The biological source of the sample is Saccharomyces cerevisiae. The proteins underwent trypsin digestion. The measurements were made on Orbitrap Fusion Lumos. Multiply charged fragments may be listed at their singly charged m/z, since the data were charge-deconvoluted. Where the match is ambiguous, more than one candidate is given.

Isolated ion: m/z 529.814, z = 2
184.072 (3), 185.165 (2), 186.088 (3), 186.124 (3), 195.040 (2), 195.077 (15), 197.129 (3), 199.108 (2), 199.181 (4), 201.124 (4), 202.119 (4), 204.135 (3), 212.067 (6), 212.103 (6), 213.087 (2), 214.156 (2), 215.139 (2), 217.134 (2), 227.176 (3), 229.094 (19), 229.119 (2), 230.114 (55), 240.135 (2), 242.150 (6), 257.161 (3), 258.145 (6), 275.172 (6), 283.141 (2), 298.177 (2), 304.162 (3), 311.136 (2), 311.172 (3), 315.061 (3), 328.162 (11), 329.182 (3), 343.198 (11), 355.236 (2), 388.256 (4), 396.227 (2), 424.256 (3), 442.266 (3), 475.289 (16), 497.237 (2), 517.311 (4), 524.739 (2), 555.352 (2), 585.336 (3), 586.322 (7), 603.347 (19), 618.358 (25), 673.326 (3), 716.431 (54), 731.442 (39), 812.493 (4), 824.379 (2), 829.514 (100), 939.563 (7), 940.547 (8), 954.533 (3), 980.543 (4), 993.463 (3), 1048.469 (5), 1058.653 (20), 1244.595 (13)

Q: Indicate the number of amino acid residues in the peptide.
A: 9 residues.

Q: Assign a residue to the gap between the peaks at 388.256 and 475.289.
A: Gap: 87.033 | Match: serine (S) | Residue mass: 87.032

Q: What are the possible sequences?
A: TQILQSLQK
Confidence: 99%

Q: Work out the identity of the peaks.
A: 275.17 y2 +QK | 388.26 y3 +L | 475.29 y4 +S | 603.35 y5 +Q | 716.43 y6 +L | 829.51 y7 +I | 230.11 b2 +TQ | 343.20 b3 +I | 257.16 y2-H2O | 258.15 y2-NH3 | 585.34 y5-H2O | 586.32 y5-NH3 | 812.49 y7-NH3 | 939.56 y8-H2O | 940.55 y8-NH3 | 212.10 b2-H2O | 213.09 b2-NH3 | 202.12 a2 | 199.18 int. IL-CO | 201.12 int. SL | 214.16 int. QI-CO | 227.18 int. IL | 242.15 int. QI | 311.17 int. LQS-H2O | 329.18 int. LQS | 355.24 int. QIL | 442.27 int. ILQS

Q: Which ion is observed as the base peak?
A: m/z 829.514 corresponds to y7, i.e. the last 7 residues (ILQSLQK), charge 1+.

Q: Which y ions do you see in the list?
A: y2, y3, y4, y5, y6 and y7.

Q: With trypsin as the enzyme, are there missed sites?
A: Zero.

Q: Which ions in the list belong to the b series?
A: b2 and b3.